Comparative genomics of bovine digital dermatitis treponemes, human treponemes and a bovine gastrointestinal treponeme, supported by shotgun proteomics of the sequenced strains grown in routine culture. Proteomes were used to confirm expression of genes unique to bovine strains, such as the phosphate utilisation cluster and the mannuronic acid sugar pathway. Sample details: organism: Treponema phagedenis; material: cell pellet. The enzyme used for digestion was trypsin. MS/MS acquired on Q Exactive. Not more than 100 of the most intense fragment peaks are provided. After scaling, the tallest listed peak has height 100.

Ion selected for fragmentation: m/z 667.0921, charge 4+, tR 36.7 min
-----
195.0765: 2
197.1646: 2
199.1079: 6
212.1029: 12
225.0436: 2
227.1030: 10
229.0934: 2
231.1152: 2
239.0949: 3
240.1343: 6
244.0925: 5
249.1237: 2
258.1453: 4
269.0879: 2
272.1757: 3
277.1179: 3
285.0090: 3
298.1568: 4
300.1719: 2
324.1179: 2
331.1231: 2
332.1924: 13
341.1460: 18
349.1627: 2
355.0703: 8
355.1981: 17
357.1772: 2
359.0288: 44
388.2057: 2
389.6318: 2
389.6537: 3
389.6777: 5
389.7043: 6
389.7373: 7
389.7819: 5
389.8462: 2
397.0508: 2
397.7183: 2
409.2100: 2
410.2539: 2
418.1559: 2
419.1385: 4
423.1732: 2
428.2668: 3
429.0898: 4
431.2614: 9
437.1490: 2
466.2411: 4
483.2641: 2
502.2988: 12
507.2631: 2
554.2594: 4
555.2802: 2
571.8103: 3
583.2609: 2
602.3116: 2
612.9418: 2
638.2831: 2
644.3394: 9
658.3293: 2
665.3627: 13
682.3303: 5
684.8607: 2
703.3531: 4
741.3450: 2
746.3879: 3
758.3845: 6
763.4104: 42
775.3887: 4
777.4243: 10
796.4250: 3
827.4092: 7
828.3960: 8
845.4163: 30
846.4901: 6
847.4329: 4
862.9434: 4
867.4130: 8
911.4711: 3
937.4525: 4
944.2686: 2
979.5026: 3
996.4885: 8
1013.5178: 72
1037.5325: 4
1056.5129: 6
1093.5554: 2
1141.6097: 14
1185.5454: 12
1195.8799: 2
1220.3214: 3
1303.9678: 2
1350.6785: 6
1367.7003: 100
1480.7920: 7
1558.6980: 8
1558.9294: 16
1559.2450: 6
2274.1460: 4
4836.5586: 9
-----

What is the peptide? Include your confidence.
KWLSENSPNELPEKPNHYAVGQK (99%)

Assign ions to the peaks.
332.1924 y3 +GQK, 431.2614 y4 +V, 502.2988 y5 +A, 665.3627 y6 +Y, 1013.5178 y9 +PNH, 507.2631 y9^2, 1141.6097 y10 +K, 1367.7003 y12 +PE, 1480.7920 y13 +L, 428.2668 b3 +KWL, 644.3394 b5 +SE, 758.3845 b6 +N, 845.4163 b7 +S, 1056.5129 b9 +PN, 1185.5454 b10 +E, 258.1453 y2-NH3, 996.4885 y9-NH3, 1350.6785 y12-NH3, 298.1568 b2-NH3, 410.2539 b3-H2O, 827.4092 b7-H2O, 828.3960 b7-NH3, 199.1079 internal PE-CO, 212.1029 internal PN, 227.1030 internal PE, 244.0925 internal EN, 272.1757 internal WL-CO, 300.1719 internal WL, 331.1231 internal SEN, 341.1460 internal PNE, 349.1627 internal PNH, 355.1981 internal PEK, 357.1772 internal NEL, 418.1559 internal SENS, 583.2609 internal PNHYA, 682.3303 internal PNHYAV, 703.3531 internal PEKPNH

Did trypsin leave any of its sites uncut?
The chain stayed uncut after K1, which makes 1.

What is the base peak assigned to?
The signal at m/z 1367.7003 is annotated y12: the last 12 residues (PEKPNHYAVGQK), charge 1+.

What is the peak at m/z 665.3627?
m/z 665.3627 is labelled y6, which refers to the last 6 residues (YAVGQK), charge 1+.

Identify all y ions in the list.
y3, y4, y5, y6, y9, y10, y12 and y13.